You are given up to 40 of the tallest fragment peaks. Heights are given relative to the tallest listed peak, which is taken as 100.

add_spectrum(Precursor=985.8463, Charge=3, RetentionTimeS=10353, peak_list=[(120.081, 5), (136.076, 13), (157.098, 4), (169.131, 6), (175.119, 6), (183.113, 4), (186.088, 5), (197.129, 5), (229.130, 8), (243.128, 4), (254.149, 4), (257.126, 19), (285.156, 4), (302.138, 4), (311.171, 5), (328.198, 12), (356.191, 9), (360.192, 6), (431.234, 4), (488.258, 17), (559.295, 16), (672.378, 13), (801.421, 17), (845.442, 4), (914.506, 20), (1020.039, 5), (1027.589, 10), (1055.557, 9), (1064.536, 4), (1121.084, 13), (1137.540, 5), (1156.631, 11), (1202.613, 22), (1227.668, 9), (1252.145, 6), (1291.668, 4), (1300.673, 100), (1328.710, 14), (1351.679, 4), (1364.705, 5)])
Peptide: VGAGAPVYMAAVLEYLTAEILELAGNAAR with a sodium ion in place of a proton (+21.982 Da) (unlocalised) (prob. 0.90)
Observed mass: 2954.517 Da
Explained peaks: 136.076 Imm-Y, 157.098 b2, 175.119 y1, 186.088 int. NA, 197.129 int. PV, 229.130 y2-17, 257.126 int. NAA, 285.156 b4, 328.198 a5, 356.191 b5, 360.192 int. PVY, 431.234 y4, 488.258 y5, 559.295 y6, 672.378 y7, 801.421 y8, 914.506 y9, 1020.039 y19^2+, 1027.589 y10, 1055.557 y20^2+, 1121.084 y21^2+, 1156.631 y11, 1202.613 y22^2+, 1227.668 y12, 1252.145 y23^2+, 1291.668 y24-18^2+, 1300.673 y24^2+, 1328.710 y13, 1351.679 b14, 1364.705 y26^2+

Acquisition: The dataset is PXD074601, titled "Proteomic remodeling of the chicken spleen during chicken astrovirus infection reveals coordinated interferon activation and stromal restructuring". Species: Gallus gallus. Recorded for this sample: strain: specific-pathogen-free White Leghorn; material: spleen; time: 4 days post-infection. The protease here was trypsin. Note that the instrument was Q Exactive.